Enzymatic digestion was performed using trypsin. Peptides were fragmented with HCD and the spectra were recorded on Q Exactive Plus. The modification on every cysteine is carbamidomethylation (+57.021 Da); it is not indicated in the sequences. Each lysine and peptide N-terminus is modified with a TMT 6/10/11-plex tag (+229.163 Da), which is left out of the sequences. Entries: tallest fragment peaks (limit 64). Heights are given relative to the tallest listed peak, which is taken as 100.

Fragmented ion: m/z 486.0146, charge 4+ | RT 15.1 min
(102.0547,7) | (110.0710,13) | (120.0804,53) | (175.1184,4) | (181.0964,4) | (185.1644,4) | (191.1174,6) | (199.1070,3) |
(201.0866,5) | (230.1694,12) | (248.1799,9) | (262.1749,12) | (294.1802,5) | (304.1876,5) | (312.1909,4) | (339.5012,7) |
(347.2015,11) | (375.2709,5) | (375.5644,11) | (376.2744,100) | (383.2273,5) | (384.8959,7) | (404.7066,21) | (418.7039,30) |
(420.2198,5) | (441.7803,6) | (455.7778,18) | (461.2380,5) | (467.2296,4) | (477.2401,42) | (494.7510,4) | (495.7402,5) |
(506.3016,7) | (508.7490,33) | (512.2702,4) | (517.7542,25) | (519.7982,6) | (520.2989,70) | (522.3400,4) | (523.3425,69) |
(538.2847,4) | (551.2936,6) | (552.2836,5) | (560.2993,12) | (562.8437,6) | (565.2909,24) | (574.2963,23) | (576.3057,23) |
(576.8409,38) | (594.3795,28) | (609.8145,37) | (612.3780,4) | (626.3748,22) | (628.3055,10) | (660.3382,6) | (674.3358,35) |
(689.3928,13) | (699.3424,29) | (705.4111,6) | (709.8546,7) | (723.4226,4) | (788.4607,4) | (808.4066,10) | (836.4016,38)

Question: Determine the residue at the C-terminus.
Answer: Lysine, K.

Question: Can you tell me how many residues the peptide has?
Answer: 13 amino acid residues.

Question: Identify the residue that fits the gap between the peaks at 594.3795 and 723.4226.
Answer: The gap comes to 129.0431. The residue that fits is glutamate (E), residue mass 129.0426.

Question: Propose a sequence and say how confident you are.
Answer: TCHAHPTLAEAFK - 99%

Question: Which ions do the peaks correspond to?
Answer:
ion	m/z
imm. E	102.0547
imm. H	110.0710
imm. F	120.0804
int. PT-H2O	181.0964
int. PT	199.1070
int. AE	201.0866
whole tag	230.1694
y2^2+	262.1749
int. PTL-H2O	294.1802
int. PTL	312.1909
y1	376.2744
int. PTLA	383.2273
b5^2+	418.7039
b6^2+	467.2296
b7-H2O^2+	508.7490
int. PTLAE	512.2702
b7^2+	517.7542
y2	523.3425
b8-H2O^2+	565.2909
b8^2+	574.2963
y3	594.3795
b9^2+	609.8145
b3	628.3055
b10^2+	674.3358
b4	699.3424
y4-H2O	705.4111
b11^2+	709.8546
y4	723.4226
a5	808.4066
b5	836.4016